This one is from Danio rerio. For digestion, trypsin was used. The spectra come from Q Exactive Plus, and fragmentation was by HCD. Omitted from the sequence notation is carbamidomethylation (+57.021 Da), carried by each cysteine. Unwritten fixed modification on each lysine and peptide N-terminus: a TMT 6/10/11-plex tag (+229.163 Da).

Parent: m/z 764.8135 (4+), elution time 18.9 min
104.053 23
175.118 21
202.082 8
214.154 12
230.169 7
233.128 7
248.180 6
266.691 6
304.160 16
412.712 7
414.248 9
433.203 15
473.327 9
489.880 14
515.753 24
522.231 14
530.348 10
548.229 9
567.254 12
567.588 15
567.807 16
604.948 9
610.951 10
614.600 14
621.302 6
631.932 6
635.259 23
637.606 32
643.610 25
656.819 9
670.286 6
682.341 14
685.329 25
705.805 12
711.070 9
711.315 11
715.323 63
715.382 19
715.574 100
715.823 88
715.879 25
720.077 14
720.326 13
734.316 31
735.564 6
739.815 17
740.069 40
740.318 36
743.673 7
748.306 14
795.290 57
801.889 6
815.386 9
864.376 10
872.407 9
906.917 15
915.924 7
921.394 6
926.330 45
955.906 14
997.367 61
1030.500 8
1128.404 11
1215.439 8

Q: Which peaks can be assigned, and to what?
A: 175.118 [y1 +R], 304.160 [y2 +E], 433.203 [y3 +E], 548.229 [y4 +D], 635.259 [y5 +S], 795.290 [y6 +C], 926.330 [y7 +M], 997.367 [y8 +A], 1128.404 [y9 +M], 1215.439 [y10 +S], 412.712 [b5^2+], 670.286 [b9^2+], 705.805 [b10^2+ +A], 734.316 [b11^2+ +G], 489.880 [b11^3+], 522.231 [b12^3+ +P], 864.376 [b13^2+ +Y], 921.394 [b14^2+ +N], 614.600 [b14^3+], 643.610 [b15^3+ +S], 1030.500 [b7-H3PO4], 515.753 [b7-H3PO4^2+], 621.302 [b9-H3PO4^2+], 656.819 [b10-H3PO4^2+], 685.329 [b11-H3PO4^2+], 815.386 [b13-H3PO4^2+], 872.407 [b14-H3PO4^2+], 915.924 [b15-H3PO4^2+], 955.906 [b15-H2O^2+], 740.318 [parent-H3PO4^4+], 202.082 [internal-NS], 104.053 [M immonium], 230.169 [tag ion]

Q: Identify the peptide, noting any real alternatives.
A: GHERDHS[+79.9663]PNAGPYNSMAMCSDEER
P(correct): 0.99

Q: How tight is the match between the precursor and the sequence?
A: Referenced to the computed m/z of 764.8126, the error is +1.2 ppm.

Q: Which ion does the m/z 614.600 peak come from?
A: m/z 614.600 is due to b14^3+, that is, the first 14 residues (GHERDHSPNAGPYN), charge 3+.